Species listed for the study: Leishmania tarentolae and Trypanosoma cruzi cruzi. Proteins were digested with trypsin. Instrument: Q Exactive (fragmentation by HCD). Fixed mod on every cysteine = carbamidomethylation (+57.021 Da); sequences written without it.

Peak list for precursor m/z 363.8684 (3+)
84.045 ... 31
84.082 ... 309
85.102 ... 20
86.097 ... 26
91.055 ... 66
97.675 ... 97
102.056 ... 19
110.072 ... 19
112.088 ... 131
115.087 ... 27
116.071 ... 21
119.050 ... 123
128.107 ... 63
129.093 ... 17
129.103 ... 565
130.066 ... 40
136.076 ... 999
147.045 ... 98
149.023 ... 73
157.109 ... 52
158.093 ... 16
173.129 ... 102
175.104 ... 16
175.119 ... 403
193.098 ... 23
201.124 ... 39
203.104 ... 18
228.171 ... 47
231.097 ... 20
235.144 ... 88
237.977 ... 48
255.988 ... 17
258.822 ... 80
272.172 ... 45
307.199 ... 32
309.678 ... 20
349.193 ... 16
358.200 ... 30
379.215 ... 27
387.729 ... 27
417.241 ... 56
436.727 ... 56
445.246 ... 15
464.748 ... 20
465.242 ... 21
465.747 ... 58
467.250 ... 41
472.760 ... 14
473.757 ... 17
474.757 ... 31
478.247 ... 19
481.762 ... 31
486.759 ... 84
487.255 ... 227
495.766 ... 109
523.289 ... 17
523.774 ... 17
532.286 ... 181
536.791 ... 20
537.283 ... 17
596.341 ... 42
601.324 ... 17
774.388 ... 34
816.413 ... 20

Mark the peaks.
175.119 y1 +R | 309.678 y4^2 +WTR | 387.729 y5^2 +R | 258.822 y5^3 | 445.246 y6^2 +D | 495.766 y7^2 +T | 201.124 b2 +VT | 157.109 y1-18 | 158.093 y1-17 | 601.324 y4-17 | 379.215 y5-17^2 | 436.727 y6-17^2 | 486.759 y7-18^2 | 487.255 y7-17^2 | 173.129 a2 | 112.088 R-17 immonium

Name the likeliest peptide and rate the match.
VTDRWTRR (99%)